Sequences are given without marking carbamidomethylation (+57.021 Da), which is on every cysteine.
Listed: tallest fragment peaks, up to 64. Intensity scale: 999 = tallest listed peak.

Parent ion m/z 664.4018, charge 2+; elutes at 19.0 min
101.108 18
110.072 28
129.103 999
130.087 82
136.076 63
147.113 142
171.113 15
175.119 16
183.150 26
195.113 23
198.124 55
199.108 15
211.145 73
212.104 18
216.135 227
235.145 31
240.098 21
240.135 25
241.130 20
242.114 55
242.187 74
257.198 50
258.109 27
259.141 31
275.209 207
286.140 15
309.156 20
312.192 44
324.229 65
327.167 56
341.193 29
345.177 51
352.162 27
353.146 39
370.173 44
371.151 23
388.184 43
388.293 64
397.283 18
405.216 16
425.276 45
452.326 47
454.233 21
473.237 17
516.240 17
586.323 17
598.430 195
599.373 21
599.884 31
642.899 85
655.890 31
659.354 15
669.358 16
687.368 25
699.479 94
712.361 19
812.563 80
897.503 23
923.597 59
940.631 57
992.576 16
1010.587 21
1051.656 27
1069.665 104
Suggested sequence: (carb)-SKEQLTPLIKK
Conf.: 0.99
Modified residues: carbamylation on the N-terminus; Molecular formula: C59H106N16O18; Theoretical neutral mass: 1326.7871 Da; Error: +1.5 ppm; Intensity explained: 65%; From protein: Apolipoprotein A-II (APOA2, P02652); Observed mass: 1326.789 Da; Residues the ladder does not order: S1-K2, P7-L8
Explained peaks: 101.108: K immonium; 129.103: y1-H2O; 130.087: y1-NH3; 147.113: y1; 241.130: b2-H2O; 242.114: b2-NH3; 257.198: y2-H2O; 259.141: b2; 275.209: y2; 312.192: int LTP; 324.229: int PLI; 370.173: b3-H2O; 388.184: b3; 388.293: y3; 405.216: b7-H2O²⁺; 425.276: int LTPL; 452.326: int PLIK; 516.240: b4; 598.430: y5; 655.890: p-NH3²⁺; 699.479: y6; 712.361: b6-H2O; 812.563: y7; 923.597: y8-NH3; 1051.656: y9-H2O; 1069.665: y9

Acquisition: The biological source of the sample is Homo sapiens. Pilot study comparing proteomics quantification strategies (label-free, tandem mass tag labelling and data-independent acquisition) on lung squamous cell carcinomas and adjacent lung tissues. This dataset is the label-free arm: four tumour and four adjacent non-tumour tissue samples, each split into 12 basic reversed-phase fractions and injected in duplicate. Recorded for this sample: material: lung tissue; clinical group: adjacent non-tumor lung; method: label-free LC-MS/MS, Q Exactive, basic reversed-phase fractionation; fraction: bRPLC fraction 04. Proteins were cut into peptides with trypsin. The fragmentation method was HCD.